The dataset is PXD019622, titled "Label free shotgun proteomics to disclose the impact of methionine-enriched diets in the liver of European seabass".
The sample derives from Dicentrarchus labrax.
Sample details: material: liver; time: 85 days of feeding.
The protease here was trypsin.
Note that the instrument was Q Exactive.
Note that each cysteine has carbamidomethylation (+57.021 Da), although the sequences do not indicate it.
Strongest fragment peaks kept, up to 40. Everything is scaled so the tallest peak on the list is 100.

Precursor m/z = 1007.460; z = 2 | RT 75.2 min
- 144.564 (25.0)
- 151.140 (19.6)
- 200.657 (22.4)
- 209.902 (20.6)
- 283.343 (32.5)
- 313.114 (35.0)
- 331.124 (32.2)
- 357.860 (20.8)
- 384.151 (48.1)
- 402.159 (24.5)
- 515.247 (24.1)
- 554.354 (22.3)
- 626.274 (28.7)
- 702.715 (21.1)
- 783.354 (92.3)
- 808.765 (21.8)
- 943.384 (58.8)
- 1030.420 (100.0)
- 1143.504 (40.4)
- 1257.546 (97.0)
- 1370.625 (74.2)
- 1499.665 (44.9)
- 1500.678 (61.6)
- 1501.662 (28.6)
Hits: {"SGADALELNLSCPHGMGER": "99%"}
Theoretical neutral mass: 2012.9044 Da
Intensity explained: 76%
Bonds covered: 9 of 18
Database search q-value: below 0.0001
From protein: Dihydropyrimidine dehydrogenase [NADP(+)] (dpydb, A0A8C4DAH5)
Protein positions: 657-675
Protein's organism: Dicentrarchus labrax
Measured neutral mass: 2012.905 Da
Order not shown by the fragments: S1-D4, P13-R19
Marked peaks: y_7 at 783.354 | y_8 at 943.384 | y_9 at 1030.420 | y_10 at 1143.504 | y_11 at 1257.546 | y_12 at 1370.625 | y_13 at 1499.665 | b_4 at 331.124 | b_5 at 402.159 | b_6 at 515.247 | b_4-H2O at 313.114 | b_5-H2O at 384.151 | b_7-H2O at 626.274 | y_13 M+1 at 1500.678